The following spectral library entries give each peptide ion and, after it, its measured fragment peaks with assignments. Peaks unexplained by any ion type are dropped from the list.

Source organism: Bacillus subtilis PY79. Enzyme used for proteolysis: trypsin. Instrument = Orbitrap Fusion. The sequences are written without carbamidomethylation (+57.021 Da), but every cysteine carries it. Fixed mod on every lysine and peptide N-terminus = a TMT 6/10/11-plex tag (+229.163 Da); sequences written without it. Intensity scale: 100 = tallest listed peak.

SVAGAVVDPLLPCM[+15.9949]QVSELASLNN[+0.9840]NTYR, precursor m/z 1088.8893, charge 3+
136.076:3 (immonium Y)
175.119:8 (y1)
183.149:6 (int. PL-CO)
211.144:4 (int. PL)
230.095:5 (int. PC-CO)
230.170:15 (cleaved tag)
258.091:10 (int. PC)
314.172:3 (int. VVD)
317.203:6 (b1)
321.155:2 (y2-NH3)
388.276:5 (a2)
405.127:7 (int. PCM[+15.9949])
416.270:8 (b2)
439.230:6 (y3)
487.309:11 (b3)
533.185:11 (int. PCM[+15.9949]Q)
536.246:3 (y4-NH3)
544.330:14 (b4)
553.274:29 (y4)
587.372:6 (a5)
615.368:50 (b5)
632.250:3 (int. PCM[+15.9949]QV)
668.302:7 (y5)
686.444:4 (a6)
714.436:53 (b6)
782.347:4 (y6)
813.505:23 (b7)
895.436:3 (y7)
928.532:100 (b8)
982.464:8 (y8)
1025.579:5 (b9)
1053.504:9 (y9)
1138.665:16 (b10)
1166.584:6 (y10)
1251.751:6 (b11)
1382.665:8 (y12)
1481.737:3 (y13)
Conf.: 98%

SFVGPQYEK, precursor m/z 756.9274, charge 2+
101.071:15 (immonium Q)
120.081:98 (immonium F)
230.171:100 (cleaved tag)
317.203:34 (b1)
376.277:36 (y1)
436.277:27 (a2)
464.272:54 (b2)
505.320:16 (y2)
535.346:19 (a3)
563.341:33 (b3)
620.363:23 (b4)
668.384:23 (y3)
845.475:13 (b6)
893.496:28 (y5)
950.517:52 (y6)
1049.585:17 (y7)
1512.852:72 (p)
Conf.: 99%

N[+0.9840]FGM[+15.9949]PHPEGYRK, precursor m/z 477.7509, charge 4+
110.071:13 (immonium H)
120.081:3 (immonium F)
136.076:5 (immonium Y)
199.108:2 (int. PE-CO)
207.124:10 (int. PH-CO)
227.103:1 (int. PE)
230.171:24 (cleaved tag)
235.119:10 (int. PH)
284.125:2 (int. PEG)
345.198:19 (b1)
376.277:12 (y1)
464.272:4 (a2)
480.777:1 (y6-H2O 2+)
492.267:8 (b2)
515.352:2 (y2-NH3)
521.294:3 (a3)
549.289:35 (b3)
603.291:1 (int. PEGYR)
632.327:25 (b4-CH4SO)
696.325:9 (b4)
729.378:1 (b5-CH4SO)
735.437:5 (y4-NH3)
752.466:15 (y4)
863.496:1 (y5-H2O)
864.480:3 (y5-NH3)
881.506:5 (y5)
961.534:13 (y6-NH3)
978.561:100 (y6)
1115.616:17 (y7)
1212.674:14 (y8)
1352.735:3 (y10-CH4SO)
1499.801:1 (y11-CH4SO)
Conf.: 99%